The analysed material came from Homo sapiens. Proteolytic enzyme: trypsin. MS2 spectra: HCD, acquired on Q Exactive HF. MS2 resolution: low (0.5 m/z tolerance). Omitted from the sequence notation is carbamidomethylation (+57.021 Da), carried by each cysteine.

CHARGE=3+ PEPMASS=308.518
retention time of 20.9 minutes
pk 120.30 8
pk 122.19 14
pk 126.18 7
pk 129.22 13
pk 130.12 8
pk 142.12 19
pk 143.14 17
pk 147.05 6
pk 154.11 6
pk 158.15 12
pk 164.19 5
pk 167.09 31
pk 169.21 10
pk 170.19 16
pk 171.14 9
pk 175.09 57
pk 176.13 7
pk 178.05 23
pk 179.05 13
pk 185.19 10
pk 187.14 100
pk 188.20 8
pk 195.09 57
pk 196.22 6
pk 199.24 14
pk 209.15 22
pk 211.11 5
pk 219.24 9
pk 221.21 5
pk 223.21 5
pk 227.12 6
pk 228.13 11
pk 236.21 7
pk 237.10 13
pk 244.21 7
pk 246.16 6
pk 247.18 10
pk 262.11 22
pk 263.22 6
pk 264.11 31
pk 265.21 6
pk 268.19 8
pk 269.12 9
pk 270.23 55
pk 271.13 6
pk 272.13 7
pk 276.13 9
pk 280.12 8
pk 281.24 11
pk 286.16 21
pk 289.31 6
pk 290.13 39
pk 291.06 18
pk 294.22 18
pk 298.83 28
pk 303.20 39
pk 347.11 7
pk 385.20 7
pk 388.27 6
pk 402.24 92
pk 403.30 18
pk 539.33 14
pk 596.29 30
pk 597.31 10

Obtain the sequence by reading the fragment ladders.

The precursor m/z of 308.518 at charge 3+ translates to a neutral mass of 922.532 Da.

y ladder, read from the C-terminal end, beginning with water plus a proton (19.018):
y1 175.09: +156.07 = R
y2 303.20: +128.11 = K/Q
y3 402.24: +99.04 = V
y4 539.33: +137.09 = H
y5 596.29: +56.96 = G
MH+ exceeds the last y ion by 327.25, corresponding to a stretch that the mass alone does not identify

That gives {327.25}GHV(K/Q)R; these steps do not settle the rest.

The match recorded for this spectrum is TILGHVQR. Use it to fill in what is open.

327.25 = TIL (calculated 327.216)
The whole peptide comes to 922.535 Da, against 922.532 measured.

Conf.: 98%
Marked peaks: 175.09 [y1]; 187.14 [a2]; 270.23 [y4^2]; 286.16 [y2-17]; 298.83 [y5^2]; 303.20 [y2]; 402.24 [y3]; 403.30 [y3 M+1]; 539.33 [y4]; 596.29 [y5]; 597.31 [y5 M+1]